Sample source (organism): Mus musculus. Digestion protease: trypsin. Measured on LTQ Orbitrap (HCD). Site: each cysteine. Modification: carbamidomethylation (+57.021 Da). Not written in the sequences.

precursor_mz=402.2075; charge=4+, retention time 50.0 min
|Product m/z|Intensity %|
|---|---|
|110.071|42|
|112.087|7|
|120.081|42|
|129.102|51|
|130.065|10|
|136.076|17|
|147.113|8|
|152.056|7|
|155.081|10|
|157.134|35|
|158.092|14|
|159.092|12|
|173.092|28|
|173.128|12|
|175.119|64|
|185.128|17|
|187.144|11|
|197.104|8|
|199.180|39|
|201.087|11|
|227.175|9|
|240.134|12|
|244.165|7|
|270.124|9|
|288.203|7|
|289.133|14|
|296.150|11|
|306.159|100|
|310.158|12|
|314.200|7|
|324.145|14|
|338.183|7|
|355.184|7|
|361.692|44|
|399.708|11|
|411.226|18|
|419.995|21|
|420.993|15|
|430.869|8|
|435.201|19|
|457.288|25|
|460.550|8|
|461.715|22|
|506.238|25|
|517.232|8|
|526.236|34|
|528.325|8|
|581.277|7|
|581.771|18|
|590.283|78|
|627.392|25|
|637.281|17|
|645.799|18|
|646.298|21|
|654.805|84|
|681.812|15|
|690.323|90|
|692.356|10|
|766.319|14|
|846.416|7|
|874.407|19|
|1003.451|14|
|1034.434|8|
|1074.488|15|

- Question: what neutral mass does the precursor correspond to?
  (m/z − 1.00728) × 4 = 1604.801 Da.

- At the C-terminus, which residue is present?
  The residue is arginine (R).

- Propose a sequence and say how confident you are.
  LLAEKEREMAEMR
Match confidence: 99%
Competing matches: none close

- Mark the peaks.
  112.087  imm. R-NH3
157.134  int. LA-CO
158.092  y1-NH3+
173.092  int. AE-CO
175.119  y1+
185.128  int. LA
199.180  a2+
201.087  int. AE
227.175  b2+
289.133  y2-NH3+
306.159  y2+
435.201  y3+
460.550  y11+++
461.715  y7++
506.238  y4+
517.232  y8-H2O++
526.236  y8++
581.277  y9-H2O++
581.771  y9-NH3++
590.283  y9++
637.281  y5+
645.799  y10-H2O++
646.298  y10-NH3++
654.805  y10++
681.812  y11-NH3++
690.323  y11++
766.319  y6+
1034.434  y8-NH3+

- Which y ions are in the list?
  y1, y2, y3, y4, y5, y6, y7, y8, y9, y10 and y11.

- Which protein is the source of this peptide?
  Prelamin-A/C (Lmna, P48678), residues 337 to 349.

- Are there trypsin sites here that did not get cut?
  Missed sites: 2, after K5 and R7.